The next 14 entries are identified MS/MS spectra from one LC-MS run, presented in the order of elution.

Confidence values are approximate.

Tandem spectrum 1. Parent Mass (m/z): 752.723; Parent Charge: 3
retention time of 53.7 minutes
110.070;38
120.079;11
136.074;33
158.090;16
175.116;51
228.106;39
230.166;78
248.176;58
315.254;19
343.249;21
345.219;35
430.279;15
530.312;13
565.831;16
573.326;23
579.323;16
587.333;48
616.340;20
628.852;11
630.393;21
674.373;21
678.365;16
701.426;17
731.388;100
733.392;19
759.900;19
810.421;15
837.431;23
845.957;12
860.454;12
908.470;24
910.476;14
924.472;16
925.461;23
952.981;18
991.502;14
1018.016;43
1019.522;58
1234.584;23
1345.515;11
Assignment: (tmt)-LSVTATRENM(ox)AYTVEGIR
Probability correct: 99%
PTMs: a TMT 6/10/11-plex tag on the N-terminus and oxidation on M10
Explained intensity: 49%
Precursor neutral mass: 2255.147 Da
Assigned peaks: {"y1": 175.116, "y3": 345.219, "y5": 573.326, "y6": 674.373, "y7": 837.431, "y8": 908.470, "b1": 343.249, "b2": 430.279, "b4": 630.393, "b5": 701.426, "y1-NH3": 158.090, "y9-CH4SO": 991.502, "y11-CH4SO": 1234.584, "a1": 315.254, "p-CH4SO 3+": 731.388, "Imm-Y": 136.074, "cleaved tag": 230.166}

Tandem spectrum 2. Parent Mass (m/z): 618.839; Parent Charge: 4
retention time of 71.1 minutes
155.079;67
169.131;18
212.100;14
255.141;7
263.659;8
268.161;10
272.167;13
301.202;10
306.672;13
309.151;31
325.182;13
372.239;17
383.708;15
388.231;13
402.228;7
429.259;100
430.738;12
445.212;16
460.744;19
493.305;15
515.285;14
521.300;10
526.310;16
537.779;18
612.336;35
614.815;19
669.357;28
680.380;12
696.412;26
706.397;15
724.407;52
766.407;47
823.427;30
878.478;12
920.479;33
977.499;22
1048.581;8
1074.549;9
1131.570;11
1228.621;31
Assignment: (tmt)-AAGPPTPGLGPVPGPGPGPGPGSVPR
Probability correct: 99%
PTMs: a TMT 6/10/11-plex tag on the N-terminus
Explained intensity: 88%
Precursor neutral mass: 2471.327 Da
Assigned peaks: {"y2": 272.167, "y5": 515.285, "y6": 612.336, "y6 2+": 306.672, "y7": 669.357, "y8": 766.407, "y8 2+": 383.708, "y9": 823.427, "y10": 920.479, "y10 2+": 460.744, "y11": 977.499, "y12": 1074.549, "y12 2+": 537.779, "y13": 1131.570, "y14": 1228.621, "y14 2+": 614.815, "b1": 301.202, "b2": 372.239, "b3": 429.259, "b4": 526.310, "b6": 724.407, "b8": 878.478, "b10": 1048.581, "y2-NH3": 255.141, "b6-H2O": 706.397, "a6": 696.412, "GP internal": 155.079, "GPG internal": 212.100, "PGL internal": 268.161, "PGPG internal": 309.151, "PGLG internal": 325.182, "PGLGPV internal": 521.300}

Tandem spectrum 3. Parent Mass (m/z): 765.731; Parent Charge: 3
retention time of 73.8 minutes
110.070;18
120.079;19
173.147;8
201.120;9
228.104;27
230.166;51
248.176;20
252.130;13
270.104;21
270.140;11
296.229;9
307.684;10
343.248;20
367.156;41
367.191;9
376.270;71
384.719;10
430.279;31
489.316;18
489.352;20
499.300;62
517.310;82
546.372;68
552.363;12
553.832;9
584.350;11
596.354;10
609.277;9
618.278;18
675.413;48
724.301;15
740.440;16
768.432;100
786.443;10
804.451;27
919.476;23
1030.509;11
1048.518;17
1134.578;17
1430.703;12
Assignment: (tmt)-ISSPPGPPGDLEDEEGLK(tmt)
Probability correct: 99%
PTMs: a TMT 6/10/11-plex tag on the N-terminus and a TMT 6/10/11-plex tag on K18
Explained intensity: 79%
Precursor neutral mass: 2294.171 Da
Assigned peaks: {"y1": 376.270, "y2": 489.352, "y3": 546.372, "y4": 675.413, "y5": 804.451, "y6": 919.476, "y7": 1048.518, "y11": 1430.703, "b1": 343.248, "b2": 430.279, "b3": 517.310, "b6": 768.432, "b10": 1134.578, "y5-H2O": 786.443, "y7-H2O": 1030.509, "b3-H2O": 499.300, "b4-H2O": 596.354, "a3": 489.316, "a6": 740.440, "PPG internal": 252.130, "PGD internal": 270.104, "PPGD internal": 367.156, "PPGDLE internal": 609.277, "cleaved tag": 230.166}

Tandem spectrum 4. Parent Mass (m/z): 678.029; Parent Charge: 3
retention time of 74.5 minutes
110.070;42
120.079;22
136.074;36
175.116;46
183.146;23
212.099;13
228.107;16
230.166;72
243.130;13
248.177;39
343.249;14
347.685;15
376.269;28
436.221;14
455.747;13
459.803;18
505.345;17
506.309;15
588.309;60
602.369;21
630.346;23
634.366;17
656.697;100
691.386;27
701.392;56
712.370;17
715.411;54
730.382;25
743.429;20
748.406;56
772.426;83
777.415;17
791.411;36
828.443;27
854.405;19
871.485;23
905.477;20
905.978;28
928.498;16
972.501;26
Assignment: (tmt)-M(ox)GTERDLLQLGGELVR
Probability correct: 90%
PTMs: a TMT 6/10/11-plex tag on the N-terminus and oxidation on M1
Explained intensity: 27%
Precursor neutral mass: 2031.065 Da
Assigned peaks: {"y1": 175.116, "y6": 630.346, "y7": 743.429, "y8": 871.485, "y15 2+": 828.443, "b11 2+": 730.382, "p-CH4SO 3+": 656.697, "cleaved tag": 230.166}

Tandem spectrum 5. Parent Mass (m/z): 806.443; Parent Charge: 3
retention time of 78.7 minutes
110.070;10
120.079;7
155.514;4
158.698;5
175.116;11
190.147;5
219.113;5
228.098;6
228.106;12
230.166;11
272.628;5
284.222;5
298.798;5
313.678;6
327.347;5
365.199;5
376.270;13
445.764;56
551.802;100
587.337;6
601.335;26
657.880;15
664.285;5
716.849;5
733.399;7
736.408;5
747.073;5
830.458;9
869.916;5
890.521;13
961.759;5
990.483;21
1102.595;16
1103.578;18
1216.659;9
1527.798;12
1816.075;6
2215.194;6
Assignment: (tmt)-K(tmt)TSDPDVILC(cam)NSVELIR
Probability correct: 90%
PTMs: a TMT 6/10/11-plex tag on the N-terminus, a TMT 6/10/11-plex tag on K1 and carbamidomethylation on C10
Explained intensity: 68%
Precursor neutral mass: 2416.307 Da
Assigned peaks: {"y1": 175.116, "y7": 830.458, "y8": 990.483, "y9": 1103.578, "y10": 1216.659, "y13": 1527.798, "b4": 890.521, "b4 2+": 445.764, "b6": 1102.595, "b6 2+": 551.802, "b7 2+": 601.335, "b8 2+": 657.880, "cleaved tag": 230.166}

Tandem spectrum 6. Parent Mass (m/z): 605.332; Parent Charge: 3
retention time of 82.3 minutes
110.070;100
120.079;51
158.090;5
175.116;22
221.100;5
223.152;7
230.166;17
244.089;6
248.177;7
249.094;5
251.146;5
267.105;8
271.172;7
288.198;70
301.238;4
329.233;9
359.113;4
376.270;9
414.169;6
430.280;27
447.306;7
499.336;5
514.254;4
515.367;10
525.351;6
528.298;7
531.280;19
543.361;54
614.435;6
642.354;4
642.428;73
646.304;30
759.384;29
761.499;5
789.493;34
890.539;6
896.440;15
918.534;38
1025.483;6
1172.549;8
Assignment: (tmt)-VTLVFEHIDQDLR
Probability correct: 99%
PTMs: a TMT 6/10/11-plex tag on the N-terminus
Explained intensity: 96%
Precursor neutral mass: 1812.974 Da
Assigned peaks: {"y1": 175.116, "y2": 288.198, "y4": 531.280, "y5": 646.304, "y6": 759.384, "y7": 896.440, "y8": 1025.483, "y9": 1172.549, "b1": 329.233, "b2": 430.280, "b3": 543.361, "b4": 642.428, "b5": 789.493, "b6": 918.534, "b7 2+": 528.298, "b9 2+": 642.354, "y1-NH3": 158.090, "y2-NH3": 271.172, "y4-NH3": 514.254, "b3-H2O": 525.351, "a1": 301.238, "a3": 515.367, "a4": 614.435, "a5": 761.499, "a6": 890.539, "HI-CO internal": 223.152, "DQ internal": 244.089, "EH-H2O internal": 249.094, "HI internal": 251.146, "EH internal": 267.105, "DQD internal": 359.113, "FEH internal": 414.169, "Imm-H": 110.070, "Imm-F": 120.079, "cleaved tag": 230.166}

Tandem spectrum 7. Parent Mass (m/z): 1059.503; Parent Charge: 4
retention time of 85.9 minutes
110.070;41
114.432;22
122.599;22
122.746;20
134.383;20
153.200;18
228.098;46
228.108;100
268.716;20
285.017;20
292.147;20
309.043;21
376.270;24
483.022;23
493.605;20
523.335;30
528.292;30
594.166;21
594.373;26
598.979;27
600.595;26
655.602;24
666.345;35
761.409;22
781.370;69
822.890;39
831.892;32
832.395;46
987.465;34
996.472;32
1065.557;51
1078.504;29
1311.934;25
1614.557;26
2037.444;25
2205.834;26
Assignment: (tmt)-K(tmt)YSSMFEDDTVTEYIYHC(cam)NVQTPSGETAFK(tmt)
Probability correct: 90%
PTMs: a TMT 6/10/11-plex tag on the N-terminus, a TMT 6/10/11-plex tag on K1, carbamidomethylation on C18 and a TMT 6/10/11-plex tag on K30
Explained intensity: 44%
Precursor neutral mass: 4233.983 Da
Assigned peaks: {"y1": 376.270, "y2": 523.335, "y3": 594.373, "y8": 1065.557, "b5 2+": 528.292, "b7 2+": 666.345, "b9 2+": 781.370, "b10 2+": 831.892, "b13 2+": 996.472, "b10-H2O 2+": 822.890, "b13-H2O 2+": 987.465, "Imm-H": 110.070, "b10 2+ isotope": 832.395}

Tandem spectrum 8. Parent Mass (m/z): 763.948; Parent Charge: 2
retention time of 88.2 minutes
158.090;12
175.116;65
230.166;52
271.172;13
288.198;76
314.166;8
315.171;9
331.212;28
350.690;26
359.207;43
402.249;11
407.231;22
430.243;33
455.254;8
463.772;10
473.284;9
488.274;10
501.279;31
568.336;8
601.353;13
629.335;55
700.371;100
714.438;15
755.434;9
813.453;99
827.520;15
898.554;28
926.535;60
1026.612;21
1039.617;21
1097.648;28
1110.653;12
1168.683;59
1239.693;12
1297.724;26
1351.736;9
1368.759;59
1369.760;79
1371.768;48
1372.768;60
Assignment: (tmt)-EAAQALLLAELR
Probability correct: 99%
PTMs: a TMT 6/10/11-plex tag on the N-terminus
Explained intensity: 72%
Precursor neutral mass: 1525.881 Da
Assigned peaks: {"y1": 175.116, "y2": 288.198, "y4": 488.274, "y5": 601.353, "y6": 714.438, "y7": 827.520, "y8": 898.554, "y9": 1026.612, "y10": 1097.648, "y11": 1168.683, "b1": 359.207, "b2": 430.243, "b3": 501.279, "b4": 629.335, "b5": 700.371, "b6": 813.453, "b7": 926.535, "b8": 1039.617, "b9": 1110.653, "b10": 1239.693, "y1-NH3": 158.090, "y2-NH3": 271.172, "a1": 331.212, "a2": 402.249, "a3": 473.284, "p-NH3 2+": 755.434, "LAE internal": 314.166, "cleaved tag": 230.166}

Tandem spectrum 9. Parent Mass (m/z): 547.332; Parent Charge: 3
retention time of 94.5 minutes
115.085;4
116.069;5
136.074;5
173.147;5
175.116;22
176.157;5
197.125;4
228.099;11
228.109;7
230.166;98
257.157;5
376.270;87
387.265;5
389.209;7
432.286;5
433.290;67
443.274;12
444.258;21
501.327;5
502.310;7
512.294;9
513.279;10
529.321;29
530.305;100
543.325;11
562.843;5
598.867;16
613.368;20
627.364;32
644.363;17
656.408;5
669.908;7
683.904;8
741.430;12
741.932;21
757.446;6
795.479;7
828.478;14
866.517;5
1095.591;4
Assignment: (tmt)-VDVLRALGAEIVR
Probability correct: 99%
PTMs: a TMT 6/10/11-plex tag on the N-terminus
Explained intensity: 38%
Precursor neutral mass: 1638.974 Da
Assigned peaks: {"y1": 175.116, "y3": 387.265, "y6": 644.363, "y7": 757.446, "y8": 828.478, "y11 2+": 598.867, "b2": 444.258, "b3": 543.325, "b4": 656.408, "b9 2+": 562.843, "b10 2+": 627.364, "b11 2+": 683.904, "y2-NH3": 257.157, "b5-NH3": 795.479, "b6-NH3": 866.517, "cleaved tag": 230.166}

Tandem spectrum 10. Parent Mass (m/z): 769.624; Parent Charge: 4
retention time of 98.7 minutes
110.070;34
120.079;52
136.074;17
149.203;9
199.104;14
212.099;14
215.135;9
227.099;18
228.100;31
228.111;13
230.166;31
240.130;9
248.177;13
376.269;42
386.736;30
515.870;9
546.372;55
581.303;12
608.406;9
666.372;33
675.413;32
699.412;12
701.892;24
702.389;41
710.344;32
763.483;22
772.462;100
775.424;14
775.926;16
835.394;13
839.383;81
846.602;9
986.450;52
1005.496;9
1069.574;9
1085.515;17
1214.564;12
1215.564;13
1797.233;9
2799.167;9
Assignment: (tmt)-STYEEFVEGTGSLEEDTSLPEGLK(tmt)
Probability correct: 90%
PTMs: a TMT 6/10/11-plex tag on the N-terminus and a TMT 6/10/11-plex tag on K24
Explained intensity: 62%
Precursor neutral mass: 3074.467 Da
Assigned peaks: {"y1": 376.269, "y3": 546.372, "y4": 675.413, "y5": 772.462, "y5 2+": 386.736, "b3": 581.303, "b4": 710.344, "b5": 839.383, "b6": 986.450, "b7": 1085.515, "b8": 1214.564, "PE-CO internal": 199.104, "PE internal": 227.099, "Imm-F": 120.079, "Imm-Y": 136.074, "cleaved tag": 230.166, "b8 isotope": 1215.564}

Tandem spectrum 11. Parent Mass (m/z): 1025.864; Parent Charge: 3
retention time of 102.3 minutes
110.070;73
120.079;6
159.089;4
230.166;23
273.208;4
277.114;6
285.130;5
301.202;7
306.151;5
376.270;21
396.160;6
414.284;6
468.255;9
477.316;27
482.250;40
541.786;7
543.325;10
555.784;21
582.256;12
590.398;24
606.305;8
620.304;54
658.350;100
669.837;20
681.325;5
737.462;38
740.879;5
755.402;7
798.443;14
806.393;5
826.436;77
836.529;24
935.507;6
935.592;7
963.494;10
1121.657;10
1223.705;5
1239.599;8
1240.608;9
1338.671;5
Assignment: (tmt)-ALEDPAHFEVWSQNTGEVVFLTK(tmt)
Probability correct: 99%
PTMs: a TMT 6/10/11-plex tag on the N-terminus and a TMT 6/10/11-plex tag on K23
Explained intensity: 94%
Precursor neutral mass: 3074.570 Da
Assigned peaks: {"y1": 376.270, "y2": 477.316, "y3": 590.398, "y4": 737.462, "y5": 836.529, "y6": 935.592, "y8": 1121.657, "b1": 301.202, "b2": 414.284, "b3": 543.325, "b4": 658.350, "b5": 755.402, "b6": 826.436, "b7": 963.494, "b7 2+": 482.250, "b8 2+": 555.784, "b9": 1239.599, "b9 2+": 620.304, "b10": 1338.671, "b10 2+": 669.837, "b12 2+": 806.393, "a1": 273.208, "a6": 798.443, "FE internal": 277.114, "HF internal": 285.130, "PAH internal": 306.151, "PAHFE internal": 582.256, "PAHFEV internal": 681.325, "Imm-H": 110.070, "Imm-F": 120.079, "Imm-W": 159.089, "cleaved tag": 230.166, "b9 isotope": 1240.608}

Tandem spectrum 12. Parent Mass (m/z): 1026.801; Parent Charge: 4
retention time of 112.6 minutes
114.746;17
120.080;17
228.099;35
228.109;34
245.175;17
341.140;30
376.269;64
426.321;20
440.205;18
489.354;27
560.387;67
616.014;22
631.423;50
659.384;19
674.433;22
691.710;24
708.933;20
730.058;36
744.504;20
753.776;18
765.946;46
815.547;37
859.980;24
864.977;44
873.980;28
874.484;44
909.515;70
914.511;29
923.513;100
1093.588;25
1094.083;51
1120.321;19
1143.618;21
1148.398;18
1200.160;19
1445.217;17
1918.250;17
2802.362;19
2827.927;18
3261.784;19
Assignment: (tmt)-K(tmt)K(tmt)EAVGDDESVPENVLNFDDLTADALAALK(tmt)
Probability correct: 90%
PTMs: a TMT 6/10/11-plex tag on the N-terminus, a TMT 6/10/11-plex tag on K1, a TMT 6/10/11-plex tag on K2 and a TMT 6/10/11-plex tag on K30
Explained intensity: 58%
Precursor neutral mass: 4103.175 Da
Assigned peaks: {"y1": 376.269, "y2": 489.354, "y3": 560.387, "y4": 631.423, "y5": 744.504, "y6": 815.547, "b8 2+": 765.946, "b10 2+": 873.980, "b11 2+": 923.513, "b11 3+": 616.014, "b14 2+": 1093.588, "b10-H2O 2+": 864.977, "b11-H2O 2+": 914.511, "PEN internal": 341.140, "VPEN internal": 440.205, "Imm-F": 120.080, "b10 2+ isotope": 874.484, "b14 2+ isotope": 1094.083}

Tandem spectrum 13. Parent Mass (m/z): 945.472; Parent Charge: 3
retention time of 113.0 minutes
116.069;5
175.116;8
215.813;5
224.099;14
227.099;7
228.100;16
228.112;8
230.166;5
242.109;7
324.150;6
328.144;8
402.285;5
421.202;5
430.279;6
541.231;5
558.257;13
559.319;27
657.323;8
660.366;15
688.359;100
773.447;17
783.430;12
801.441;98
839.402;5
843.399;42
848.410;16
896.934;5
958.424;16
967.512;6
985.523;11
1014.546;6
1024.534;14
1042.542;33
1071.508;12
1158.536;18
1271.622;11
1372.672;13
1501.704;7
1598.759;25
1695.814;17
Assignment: (tmt)-SLEELPSGPPPETLSLDWVYGYR
Probability correct: 99%
PTMs: a TMT 6/10/11-plex tag on the N-terminus
Explained intensity: 95%
Precursor neutral mass: 2833.394 Da
Assigned peaks: {"y1": 175.116, "y4": 558.257, "y5": 657.323, "y6": 843.399, "y7": 958.424, "y8": 1071.508, "y9": 1158.536, "y10": 1271.622, "y11": 1372.672, "y12": 1501.704, "y13": 1598.759, "y14": 1695.814, "y14 2+": 848.410, "y15 2+": 896.934, "b2": 430.279, "b3": 559.319, "b4": 688.359, "b5": 801.441, "b7": 985.523, "b8": 1042.542, "y4-NH3": 541.231, "y14-H2O 2+": 839.402, "b5-H2O": 783.430, "b7-H2O": 967.512, "b8-H2O": 1024.534, "a2": 402.285, "a4": 660.366, "a5": 773.447, "a8": 1014.546, "PSG-H2O internal": 224.099, "PE internal": 227.099, "PSG internal": 242.109, "PPE internal": 324.150, "PET internal": 328.144, "PPPE internal": 421.202, "cleaved tag": 230.166}

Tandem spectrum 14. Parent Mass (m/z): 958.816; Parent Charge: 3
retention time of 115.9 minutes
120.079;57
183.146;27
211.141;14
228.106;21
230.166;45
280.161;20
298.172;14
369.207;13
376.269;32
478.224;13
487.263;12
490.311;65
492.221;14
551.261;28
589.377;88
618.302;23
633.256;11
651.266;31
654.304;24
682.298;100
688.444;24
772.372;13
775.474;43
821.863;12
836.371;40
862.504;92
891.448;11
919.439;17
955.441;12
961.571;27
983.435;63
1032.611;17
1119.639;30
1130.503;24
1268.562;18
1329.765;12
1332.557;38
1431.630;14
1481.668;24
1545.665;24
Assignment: (tmt)-SSM(ox)MPGFFSDVNPLSAVSSVVNK(tmt)
Probability correct: 95%
PTMs: a TMT 6/10/11-plex tag on the N-terminus, oxidation on M3 and a TMT 6/10/11-plex tag on K23
Explained intensity: 93%
Precursor neutral mass: 2873.426 Da
Assigned peaks: {"y1": 376.269, "y2": 490.311, "y3": 589.377, "y4": 688.444, "y5": 775.474, "y6": 862.504, "y7": 961.571, "y8": 1032.611, "y9": 1119.639, "y11": 1329.765, "b3": 551.261, "b4": 682.298, "b6": 836.371, "b7": 983.435, "b8": 1130.503, "b10": 1332.557, "b11": 1431.630, "b12": 1545.665, "b3-CH4SO": 487.263, "b4-CH4SO": 618.302, "b6-CH4SO": 772.372, "b7-CH4SO": 919.439, "b10-CH4SO": 1268.562, "b12-CH4SO": 1481.668, "a4": 654.304, "a7": 955.441, "PL-CO internal": 183.146, "PL internal": 211.141, "PLS-H2O internal": 280.161, "PLS internal": 298.172, "PLSA internal": 369.207, "PGFFSD internal": 651.266, "Imm-F": 120.079, "cleaved tag": 230.166}

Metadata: The sample was obtained from Mus musculus. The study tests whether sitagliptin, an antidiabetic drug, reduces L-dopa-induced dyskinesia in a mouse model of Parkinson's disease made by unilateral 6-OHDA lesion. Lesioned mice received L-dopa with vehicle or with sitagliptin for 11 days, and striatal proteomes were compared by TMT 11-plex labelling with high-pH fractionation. Sample details: run type: fraction series; material: striatum; mixed conditions: vehicle + L-dopa and sitagliptin + L-dopa; fraction: fraction 03. The peptides come from proteins digested with trypsin. Run on Orbitrap Exploris 240, fragmented with HCD.